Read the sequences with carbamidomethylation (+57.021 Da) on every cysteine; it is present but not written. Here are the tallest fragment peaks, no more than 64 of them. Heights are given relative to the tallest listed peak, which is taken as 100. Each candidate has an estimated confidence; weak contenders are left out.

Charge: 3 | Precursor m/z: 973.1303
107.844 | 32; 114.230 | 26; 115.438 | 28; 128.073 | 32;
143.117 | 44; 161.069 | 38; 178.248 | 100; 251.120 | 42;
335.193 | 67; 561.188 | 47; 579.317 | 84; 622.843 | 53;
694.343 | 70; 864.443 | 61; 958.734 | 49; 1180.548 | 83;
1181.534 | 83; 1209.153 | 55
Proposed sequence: GIGQSFTEGREEYIAVSDNAVDMLSTK (0.60)
Measured neutral mass: 2916.369 Da
Annotated peaks: 143.117 a2, 335.193 y3, 579.317 y5, 694.343 y6, 864.443 y8, 1180.548 y11

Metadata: This sample is of Prevotella intermedia ATCC 25611 = DSM 20706 origin. Sample conditions: strain: ATCC 25611. Enzyme used for proteolysis: trypsin. For these measurements the instrument was Orbitrap Fusion Lumos.